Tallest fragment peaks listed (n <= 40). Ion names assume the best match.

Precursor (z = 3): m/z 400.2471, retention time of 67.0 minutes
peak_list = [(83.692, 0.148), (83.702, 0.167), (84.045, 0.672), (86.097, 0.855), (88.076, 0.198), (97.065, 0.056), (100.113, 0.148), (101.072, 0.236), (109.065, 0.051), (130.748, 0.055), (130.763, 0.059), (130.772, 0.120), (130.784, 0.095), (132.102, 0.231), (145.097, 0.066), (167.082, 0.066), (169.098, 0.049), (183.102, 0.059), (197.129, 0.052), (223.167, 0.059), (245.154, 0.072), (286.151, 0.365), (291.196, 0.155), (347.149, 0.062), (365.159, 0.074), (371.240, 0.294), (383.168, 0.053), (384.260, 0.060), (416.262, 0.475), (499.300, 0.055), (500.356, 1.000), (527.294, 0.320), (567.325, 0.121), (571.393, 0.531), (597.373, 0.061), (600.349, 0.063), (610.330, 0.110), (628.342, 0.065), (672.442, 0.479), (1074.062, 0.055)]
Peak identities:
132.102,y1 +L
500.356,y4 +VRL
571.393,y5 +A
672.442,y6 +T
286.151,b2 +RE
527.294,b4 +IQ
628.342,b5 +T
384.260,y3-NH3
610.330,b5-H2O
371.240,a3
499.300,a4
600.349,a5
84.045,E-H2O immonium
86.097,L/I immonium
101.072,Q immonium
Possible identities:
- REIQTAVRLL - very strong
Modified residues: none
Mass error: +0.1 ppm
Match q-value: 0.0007

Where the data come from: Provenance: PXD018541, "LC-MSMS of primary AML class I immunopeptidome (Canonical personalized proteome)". The specimen is from Homo sapiens. The sample: material: leukemic blasts; clinical group: acute myeloid leukemia; extract: MHC class I peptides. Proteolytic digestion was not part of the sample preparation. MS instrument: Q Exactive HF.